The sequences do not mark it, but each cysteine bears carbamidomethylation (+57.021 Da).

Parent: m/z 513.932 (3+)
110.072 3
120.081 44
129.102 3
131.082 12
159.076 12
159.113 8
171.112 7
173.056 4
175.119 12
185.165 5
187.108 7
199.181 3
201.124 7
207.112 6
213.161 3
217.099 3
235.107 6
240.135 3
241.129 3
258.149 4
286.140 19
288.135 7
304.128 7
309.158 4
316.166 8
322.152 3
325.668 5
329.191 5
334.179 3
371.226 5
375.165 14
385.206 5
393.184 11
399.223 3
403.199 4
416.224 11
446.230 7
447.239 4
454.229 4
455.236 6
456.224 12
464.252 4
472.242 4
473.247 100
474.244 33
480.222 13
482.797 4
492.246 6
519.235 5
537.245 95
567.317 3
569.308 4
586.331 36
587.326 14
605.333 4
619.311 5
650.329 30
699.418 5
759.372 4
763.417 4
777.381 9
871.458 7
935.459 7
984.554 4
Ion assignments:
- y1, 175.119
- y2, 322.152
- y4, 480.222
- y5, 537.245
- y6, 650.329
- y6^2, 325.668
- y7, 763.417
- y9, 935.459
- b2, 159.076
- b4, 393.184
- b5, 492.246
- b6, 605.333
- b8, 777.381
- y3-64, 329.191
- y4-64, 416.224
- y5-64, 473.247
- y5-18, 519.235
- y6-64, 586.331
- y7-64, 699.418
- y9-64, 871.458
- y10-64, 984.554
- b3-18, 288.135
- b4-18, 375.165
- b5-18, 474.244
- b6-18, 587.326
- b8-18, 759.372
- a2, 131.082
- a5, 464.252
- internal SV-28, 159.113
- internal LG, 171.112
- internal GD, 173.056
- internal VL-28, 185.165
- internal SV, 187.108
- internal SF-28, 207.112
- internal VL, 213.161
- internal SF-18, 217.099
- internal SF, 235.107
- internal LGD, 286.140
- internal FSV-18, 316.166
- internal FSV, 334.179
- internal ILGS, 371.226
- internal VLGD, 385.206
- internal LGDI, 399.223
- Imm-F, 120.081
Top candidate: ASFSVLGDILGSAM(+15.99)R (prob. 0.99)
PTMs: oxidation on M14; Bond coverage: 10 of 14; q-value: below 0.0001; Protein: Alpha-2-macroglobulin (A2M, Q7SIH1); Position in protein: 983-997; Neutral mass: 1538.774 Da; Order not shown by the fragments: A1-S2, F3-S4, G7-D8, S12-A13

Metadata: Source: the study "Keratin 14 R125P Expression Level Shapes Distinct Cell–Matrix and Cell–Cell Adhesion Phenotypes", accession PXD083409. Sample source (organism): Homo sapiens. Sample details: material: integrin adhesion complexes from keratinocytes; time: 72 h culture; extract: DTBP-crosslinked integrin adhesion complex isolation, in-gel trypsin digestion. Proteins were digested with trypsin. Instrument of acquisition: Q Exactive HF.